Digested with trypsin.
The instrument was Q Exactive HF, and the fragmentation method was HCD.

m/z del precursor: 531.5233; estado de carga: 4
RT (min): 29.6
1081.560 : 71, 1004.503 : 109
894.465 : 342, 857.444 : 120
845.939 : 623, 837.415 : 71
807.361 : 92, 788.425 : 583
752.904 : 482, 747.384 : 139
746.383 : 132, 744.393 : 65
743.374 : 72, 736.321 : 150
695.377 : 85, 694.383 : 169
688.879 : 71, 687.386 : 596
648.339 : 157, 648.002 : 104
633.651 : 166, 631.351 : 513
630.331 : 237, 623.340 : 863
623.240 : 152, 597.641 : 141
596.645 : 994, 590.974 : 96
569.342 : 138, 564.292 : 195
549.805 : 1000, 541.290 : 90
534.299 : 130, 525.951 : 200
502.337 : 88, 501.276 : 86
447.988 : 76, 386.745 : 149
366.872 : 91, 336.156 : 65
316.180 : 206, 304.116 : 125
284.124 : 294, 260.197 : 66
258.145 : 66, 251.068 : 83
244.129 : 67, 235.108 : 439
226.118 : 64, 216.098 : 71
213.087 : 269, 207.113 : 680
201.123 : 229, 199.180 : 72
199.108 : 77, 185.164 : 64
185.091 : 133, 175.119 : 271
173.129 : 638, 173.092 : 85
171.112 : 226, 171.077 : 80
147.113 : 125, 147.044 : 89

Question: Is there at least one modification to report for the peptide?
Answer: Negative.

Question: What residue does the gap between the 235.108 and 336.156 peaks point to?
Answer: gap=101.048; residue=threonine (T); residue mass=101.048

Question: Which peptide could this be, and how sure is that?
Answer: YATPDAMKFPNDRLQSLR - 99%

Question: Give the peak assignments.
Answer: 171.11 -> int TP-CO; 173.09 -> int AT; 173.13 -> int SL-CO; 175.12 -> y(1); 185.09 -> int PD-CO; 199.11 -> int TP; 201.12 -> int SL; 207.11 -> a(2); 213.09 -> int PD; 216.10 -> int QS; 235.11 -> b(2); 284.12 -> int PDA; 336.16 -> b(3); 366.87 -> y(9)³⁺; 386.75 -> y(6)²⁺; 501.28 -> y(8)²⁺; 525.95 -> y(13)³⁺; 541.29 -> y(9)-NH3²⁺; 549.81 -> y(9)²⁺; 564.29 -> y(14)³⁺; 596.65 -> y(15)³⁺; 623.34 -> y(10)²⁺; 630.33 -> y(16)³⁺; 687.39 -> y(11)²⁺; 744.39 -> y(12)-NH3²⁺; 752.90 -> y(12)²⁺; 788.43 -> y(13)²⁺; 845.94 -> y(14)²⁺; 894.47 -> y(15)²⁺

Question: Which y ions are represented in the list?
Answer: y1, y6, y8, y9, y10, y11, y12, y13, y14, y15 and y16.

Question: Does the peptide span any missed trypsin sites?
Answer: Missed after K8 and R13; count 2.

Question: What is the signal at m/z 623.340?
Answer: m/z 623.340 is due to y(10)²⁺, that is, the last 10 residues (FPNDRLQSLR), charge 2+.

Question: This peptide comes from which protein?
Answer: Beta/gamma crystallin 'Greek key' domain-containing protein (pdam_00000972, A0A3M6T6G0, Pocillopora damicornis), residues 154 to 171 (not unique: other genes encoding it, 1).